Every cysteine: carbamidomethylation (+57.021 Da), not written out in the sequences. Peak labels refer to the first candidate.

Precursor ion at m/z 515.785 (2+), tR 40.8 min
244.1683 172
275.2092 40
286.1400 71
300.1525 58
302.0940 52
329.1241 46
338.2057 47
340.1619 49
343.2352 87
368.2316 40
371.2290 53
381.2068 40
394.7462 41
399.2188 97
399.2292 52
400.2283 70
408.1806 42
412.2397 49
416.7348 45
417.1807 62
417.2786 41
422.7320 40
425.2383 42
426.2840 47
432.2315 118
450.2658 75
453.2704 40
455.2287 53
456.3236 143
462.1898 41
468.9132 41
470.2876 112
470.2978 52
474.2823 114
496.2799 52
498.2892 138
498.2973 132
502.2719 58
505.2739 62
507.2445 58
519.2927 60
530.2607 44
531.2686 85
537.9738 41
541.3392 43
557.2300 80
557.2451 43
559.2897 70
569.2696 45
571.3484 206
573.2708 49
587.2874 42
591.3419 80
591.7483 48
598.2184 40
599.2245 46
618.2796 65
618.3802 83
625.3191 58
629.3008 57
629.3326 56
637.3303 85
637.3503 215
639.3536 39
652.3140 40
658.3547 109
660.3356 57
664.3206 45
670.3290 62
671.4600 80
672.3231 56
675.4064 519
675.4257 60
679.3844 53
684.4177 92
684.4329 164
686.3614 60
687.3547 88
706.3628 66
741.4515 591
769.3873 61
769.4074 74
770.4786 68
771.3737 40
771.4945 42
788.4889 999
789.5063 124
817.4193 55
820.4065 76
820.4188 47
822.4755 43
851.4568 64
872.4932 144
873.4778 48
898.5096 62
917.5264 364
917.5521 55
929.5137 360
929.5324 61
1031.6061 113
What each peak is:
y2 244.1683
y3 343.2352
y4 456.3236
y5 571.3484
y6 684.4329
y7 741.4515
y7^2 371.2290
y8 872.4932
y9 929.5137
b4-H2O 329.1241
b6-H2O 557.2451
b7-H2O 670.3290
b8-H2O 769.3873
int GID 286.1400
int MGID 417.1807
int DLVP 425.2383
Peptide call: TGMGIDLVPK (high)
Modifications: none | Formula: C45H79N11O14S | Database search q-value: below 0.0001 | Neutral mass: 1029.555 Da

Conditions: The sample was prepared from Chryseobacterium nematophagum. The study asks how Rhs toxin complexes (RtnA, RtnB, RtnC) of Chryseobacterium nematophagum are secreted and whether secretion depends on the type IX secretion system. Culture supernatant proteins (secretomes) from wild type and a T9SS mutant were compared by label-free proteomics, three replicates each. Overnight culture supernatants were filtered and proteins precipitated with TCA, then digested with trypsin by FASP. Peptides were run by nanoLC on a C18 Aurora column coupled to a timsTOF HT in DDA-PASEF mode. Sample conditions: material: culture supernatant (secreted proteins); genotype: wild type; time: overnight culture; extract: TCA precipitation. The enzyme used for digestion was trypsin. Spectra were acquired on timsTOF HT.